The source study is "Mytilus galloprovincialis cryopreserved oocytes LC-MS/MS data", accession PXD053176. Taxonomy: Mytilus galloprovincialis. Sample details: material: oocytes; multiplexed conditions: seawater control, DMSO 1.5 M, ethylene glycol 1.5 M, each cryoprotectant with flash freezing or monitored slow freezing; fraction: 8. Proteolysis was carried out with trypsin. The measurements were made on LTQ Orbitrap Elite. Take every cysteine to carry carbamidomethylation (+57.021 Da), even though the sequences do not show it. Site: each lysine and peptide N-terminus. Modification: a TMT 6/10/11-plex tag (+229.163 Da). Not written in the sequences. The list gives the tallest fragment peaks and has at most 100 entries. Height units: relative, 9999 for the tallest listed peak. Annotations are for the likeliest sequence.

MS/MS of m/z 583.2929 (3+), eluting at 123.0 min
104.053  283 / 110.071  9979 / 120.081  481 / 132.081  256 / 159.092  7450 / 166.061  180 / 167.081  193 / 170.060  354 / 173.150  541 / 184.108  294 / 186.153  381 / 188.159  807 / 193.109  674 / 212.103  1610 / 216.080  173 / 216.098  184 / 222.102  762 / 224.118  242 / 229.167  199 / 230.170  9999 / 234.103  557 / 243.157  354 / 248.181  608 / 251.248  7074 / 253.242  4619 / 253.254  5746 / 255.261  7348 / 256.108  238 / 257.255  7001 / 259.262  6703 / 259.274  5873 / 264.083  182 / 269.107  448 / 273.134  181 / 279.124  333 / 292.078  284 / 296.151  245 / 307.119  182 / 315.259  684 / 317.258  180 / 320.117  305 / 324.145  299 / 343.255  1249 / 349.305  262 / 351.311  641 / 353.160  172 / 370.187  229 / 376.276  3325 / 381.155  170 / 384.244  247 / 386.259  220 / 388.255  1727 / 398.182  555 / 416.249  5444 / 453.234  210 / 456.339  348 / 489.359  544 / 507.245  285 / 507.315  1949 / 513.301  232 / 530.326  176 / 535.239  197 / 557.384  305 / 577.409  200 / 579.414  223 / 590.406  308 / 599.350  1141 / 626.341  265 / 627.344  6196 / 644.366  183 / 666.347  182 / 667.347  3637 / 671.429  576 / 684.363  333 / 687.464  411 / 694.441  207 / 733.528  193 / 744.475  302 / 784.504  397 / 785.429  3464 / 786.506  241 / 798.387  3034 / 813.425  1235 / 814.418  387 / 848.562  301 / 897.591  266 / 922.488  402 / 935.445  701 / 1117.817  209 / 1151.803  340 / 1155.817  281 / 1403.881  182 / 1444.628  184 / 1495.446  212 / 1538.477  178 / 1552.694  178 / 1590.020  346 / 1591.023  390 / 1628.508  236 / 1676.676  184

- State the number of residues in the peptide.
  Residue count: 9.

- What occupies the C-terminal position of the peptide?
  Lysine, K.

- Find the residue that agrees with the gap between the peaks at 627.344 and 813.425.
  With a residue mass of 186.079, tryptophan (W) matches the gap of 186.081.

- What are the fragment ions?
  376.276 y1 +K | 507.315 y2 +M | 667.347 y3 +C | 798.387 y4 +M | 935.445 y5 +H | 416.249 b1 +W | 513.301 b2 +P | 627.344 b3 +N | 813.425 b4 +W | 388.255 a1 | 599.350 a3 | 785.429 a4 | 398.182 int(PNW) | 535.239 int(PNWH) | 104.053 immonium M | 110.071 immonium H | 159.092 immonium W | 230.170 whole tag

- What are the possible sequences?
  WPNWHMCMK [0.99]

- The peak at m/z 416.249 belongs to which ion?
  The peak at m/z 416.249 is the ion b1, which here means the first residue (W), charge 1+.